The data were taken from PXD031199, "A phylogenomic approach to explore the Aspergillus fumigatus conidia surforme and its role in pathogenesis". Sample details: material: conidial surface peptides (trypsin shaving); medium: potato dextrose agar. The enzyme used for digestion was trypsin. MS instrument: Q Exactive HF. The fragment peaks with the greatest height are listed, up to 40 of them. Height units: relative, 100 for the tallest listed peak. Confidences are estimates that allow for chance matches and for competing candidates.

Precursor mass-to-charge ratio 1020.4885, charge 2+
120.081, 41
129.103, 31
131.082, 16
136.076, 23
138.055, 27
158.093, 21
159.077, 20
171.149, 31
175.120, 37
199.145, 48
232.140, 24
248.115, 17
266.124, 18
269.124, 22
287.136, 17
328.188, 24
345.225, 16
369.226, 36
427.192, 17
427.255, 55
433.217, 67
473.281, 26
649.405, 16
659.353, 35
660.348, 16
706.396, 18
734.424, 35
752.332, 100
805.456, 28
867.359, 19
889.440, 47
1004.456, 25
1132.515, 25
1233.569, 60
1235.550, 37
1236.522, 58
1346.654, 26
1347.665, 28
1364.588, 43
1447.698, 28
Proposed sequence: VVIDLHGAPGSQNGFDNSGR [strong]
Modifications: none | Calculated monoisotopic mass: 2038.9821 Da | Share of listed intensity explained: 44% | Bonds covered: 8 of 19 | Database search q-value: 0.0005 | Observed mass: 2038.962 Da
Marked peaks:
m/z 175.120: y(1) +R
m/z 232.140: y(2) +G
m/z 433.217: y(4) +NS
m/z 752.332: y(7) +GFD
m/z 1235.550: y(12)
m/z 199.145: b(2) +VV
m/z 427.255: b(4) +ID
m/z 734.424: b(7) +LHG
m/z 805.456: b(8) +A
m/z 158.093: y(1)-NH3
m/z 171.149: a(2)
m/z 266.124: int. HGA
m/z 328.188: int. VID
m/z 120.081: immonium F